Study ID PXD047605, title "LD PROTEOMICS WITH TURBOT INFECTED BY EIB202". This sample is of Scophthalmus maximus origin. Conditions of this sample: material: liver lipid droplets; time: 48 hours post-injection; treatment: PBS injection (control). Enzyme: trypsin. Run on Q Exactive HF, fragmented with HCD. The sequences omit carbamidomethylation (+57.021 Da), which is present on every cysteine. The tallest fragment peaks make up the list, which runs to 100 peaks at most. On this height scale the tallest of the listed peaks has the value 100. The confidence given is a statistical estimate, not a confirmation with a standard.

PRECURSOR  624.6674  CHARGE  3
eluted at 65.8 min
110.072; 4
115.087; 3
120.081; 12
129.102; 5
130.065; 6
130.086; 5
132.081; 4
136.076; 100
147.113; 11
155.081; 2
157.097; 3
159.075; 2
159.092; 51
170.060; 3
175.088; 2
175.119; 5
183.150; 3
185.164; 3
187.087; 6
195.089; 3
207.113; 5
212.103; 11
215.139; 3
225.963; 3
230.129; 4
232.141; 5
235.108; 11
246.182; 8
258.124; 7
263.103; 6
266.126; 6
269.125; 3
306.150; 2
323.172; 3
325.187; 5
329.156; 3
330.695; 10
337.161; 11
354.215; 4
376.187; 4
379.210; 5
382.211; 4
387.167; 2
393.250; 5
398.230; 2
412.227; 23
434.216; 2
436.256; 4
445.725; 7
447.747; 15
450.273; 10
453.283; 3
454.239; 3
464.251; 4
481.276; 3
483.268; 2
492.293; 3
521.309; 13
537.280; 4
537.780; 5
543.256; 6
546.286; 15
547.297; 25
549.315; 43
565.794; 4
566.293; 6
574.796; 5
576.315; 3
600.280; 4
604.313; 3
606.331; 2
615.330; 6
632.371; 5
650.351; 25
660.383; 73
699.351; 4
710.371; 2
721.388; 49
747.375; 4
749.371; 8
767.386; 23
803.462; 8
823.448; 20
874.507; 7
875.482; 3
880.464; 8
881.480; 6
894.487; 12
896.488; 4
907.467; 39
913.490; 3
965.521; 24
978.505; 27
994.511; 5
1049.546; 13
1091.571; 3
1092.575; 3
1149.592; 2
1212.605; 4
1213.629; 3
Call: GHAAPILYAAWAEAGFVK [99%]
Modifications: none; Formula: C90H130N22O22; Bonds covered: 16 of 17; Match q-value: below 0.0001; Neutral mass: 1870.980 Da
Matched peaks:
mz,ion
147.113,y1
246.182,y2
393.250,y3
450.273,y4
521.309,y5
650.351,y6
721.388,y7
907.467,y8
454.239,y8^2
978.505,y9
1049.546,y10
1212.605,y11
195.089,b2
266.126,b3
337.161,b4
434.216,b5
547.297,b6
660.383,b7
330.695,b7^2
823.448,b8
412.227,b8^2
894.487,b9
447.747,b9^2
965.521,b10
483.268,b10^2
129.102,y1-18
130.086,y1-17
445.725,y8-17^2
207.113,internal YA-28
230.129,internal AW-28
235.108,internal YA
258.124,internal AW
387.167,internal WAE
110.072,H immonium
120.081,F immonium
136.076,Y immonium
159.092,W immonium